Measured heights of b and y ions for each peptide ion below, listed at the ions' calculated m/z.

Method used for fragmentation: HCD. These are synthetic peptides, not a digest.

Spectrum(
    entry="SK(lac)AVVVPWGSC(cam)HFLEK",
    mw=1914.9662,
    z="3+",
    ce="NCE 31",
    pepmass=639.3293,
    peak_mz=[147.1128,180.0999,276.1554,288.1554,337.1870,359.1925,458.2609,536.3079,557.3293,630.7952,656.3978,753.4505,764.3743,820.9163,920.4294,977.4509,1359.6514],
    rel=[638,10,44,999,24,657,269,70,209,29,61,13,17,40,34,85,5],
    ann=["y(1)+","b(3)++","y(2)+","b(2)+","y(5)++","b(3)+","b(4)+","y(4)+","b(5)+","y(10)++","b(6)+","b(7)+","b(13)++","b(14)++","y(7)+","y(8)+","y(11)+"]
)

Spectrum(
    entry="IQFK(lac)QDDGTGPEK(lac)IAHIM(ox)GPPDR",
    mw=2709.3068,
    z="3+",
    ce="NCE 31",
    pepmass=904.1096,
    peak_mz=[175.1190,242.1499,271.1401,290.1459,359.2001,389.2183,469.7293,484.2514,505.2478,541.2729,561.7899,589.3344,661.8479,688.3083,717.3930,726.3692,774.8956,801.3923,803.4063,853.9302,882.4409,938.4512,939.9543,997.4678,1009.4884,1061.4971,1122.5724,1162.5375,1162.5649],
    rel=[282,999,13,11,39,222,6,194,185,203,52,78,98,233,58,11,157,91,296,51,315,77,48,134,55,28,19,22,22],
    ann=["y(1)+","b(2)+","y(5)++","y(2)+","b(5)++","b(3)+","y(8)++","y(4)+","y(9)++","y(5)+","y(10)++","b(4)+","y(11)++","y(6)+","b(5)+","y(12)++","y(13)++","y(7)+","y(14)++","y(15)++","y(16)++","y(8)+","y(17)++","y(18)++","y(9)+","y(19)++","y(10)+","b(10)+","b(20)++"]
)

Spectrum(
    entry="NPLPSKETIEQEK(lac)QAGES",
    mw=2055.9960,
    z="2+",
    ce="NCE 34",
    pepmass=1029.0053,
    peak_mz=[212.1030,325.1870,491.2096,980.5411,1109.5837,1366.6849,1566.8010],
    rel=[496,999,155,125,204,193,118],
    ann=["b(2)+","b(3)+","y(5)+","b(9)+","b(10)+","b(12)+","b(13)+"]
)

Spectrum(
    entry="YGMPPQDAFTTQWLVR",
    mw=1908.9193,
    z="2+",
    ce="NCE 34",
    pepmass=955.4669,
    peak_mz=[175.1190,221.0921,274.1874,352.1326,387.2714,449.1853,573.3508,701.4093,731.3779,779.9042,802.4570,845.4245,903.5047,1050.5731,1121.6102,1236.6372,1364.6957,1461.7485,1558.8013],
    rel=[175,99,29,36,45,22,36,19,177,999,102,16,167,217,271,232,119,343,105],
    ann=["y(1)+","b(2)+","y(2)+","b(3)+","y(3)+","b(4)+","y(4)+","y(5)+","y(12)++","y(13)++","y(6)+","y(14)++","y(7)+","y(8)+","y(9)+","y(10)+","y(11)+","y(12)+","y(13)+"]
)